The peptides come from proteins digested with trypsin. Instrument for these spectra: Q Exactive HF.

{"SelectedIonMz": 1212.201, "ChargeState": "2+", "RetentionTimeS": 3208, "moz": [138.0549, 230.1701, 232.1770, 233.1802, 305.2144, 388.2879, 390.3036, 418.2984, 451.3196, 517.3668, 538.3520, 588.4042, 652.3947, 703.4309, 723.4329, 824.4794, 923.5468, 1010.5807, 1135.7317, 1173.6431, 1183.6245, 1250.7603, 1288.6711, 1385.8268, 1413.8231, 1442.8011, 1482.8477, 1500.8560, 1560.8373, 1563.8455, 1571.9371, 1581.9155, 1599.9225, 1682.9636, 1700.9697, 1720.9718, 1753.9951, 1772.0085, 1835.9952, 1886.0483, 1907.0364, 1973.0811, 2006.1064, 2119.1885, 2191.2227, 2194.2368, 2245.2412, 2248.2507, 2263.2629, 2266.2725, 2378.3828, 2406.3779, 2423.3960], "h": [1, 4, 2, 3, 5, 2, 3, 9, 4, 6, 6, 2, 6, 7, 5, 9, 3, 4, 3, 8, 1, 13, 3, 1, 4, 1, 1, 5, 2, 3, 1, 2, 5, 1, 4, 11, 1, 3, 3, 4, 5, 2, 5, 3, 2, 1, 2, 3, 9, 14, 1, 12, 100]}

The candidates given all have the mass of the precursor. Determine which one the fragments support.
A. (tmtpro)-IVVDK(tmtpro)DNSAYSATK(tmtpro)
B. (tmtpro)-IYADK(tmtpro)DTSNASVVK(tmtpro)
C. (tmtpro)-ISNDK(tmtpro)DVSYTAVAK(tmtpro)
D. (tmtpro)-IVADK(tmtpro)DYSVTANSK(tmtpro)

D: (tmtpro)-IVADK(tmtpro)DYSVTANSK(tmtpro). Matches (b and y ions) = 6 for A, 6 for B, 4 for C and 26 for D.

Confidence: near certain
Peak annotations: intact tag at 305.2144, a1 at 390.3036, b1 at 418.2984, y1 at 451.3196, b2 at 517.3668, y2 at 538.3520, b3 at 588.4042, y3 at 652.3947, b4 at 703.4309, y4 at 723.4329, y5 at 824.4794, y6 at 923.5468, y7 at 1010.5807, b5 at 1135.7317, y8 at 1173.6431, b6 at 1250.7603, y9 at 1288.6711, a7 at 1385.8268, b7 at 1413.8231, b8-H2O at 1482.8477, b8 at 1500.8560, a9 at 1571.9371, b9-H2O at 1581.9155, b9 at 1599.9225, b10-H2O at 1682.9636, b10 at 1700.9697, y10 at 1720.9718, b11-H2O at 1753.9951, b11 at 1772.0085, y11 at 1835.9952, b12 at 1886.0483, y12 at 1907.0364, b13 at 1973.0811, y13 at 2006.1064, precursor at 2423.3960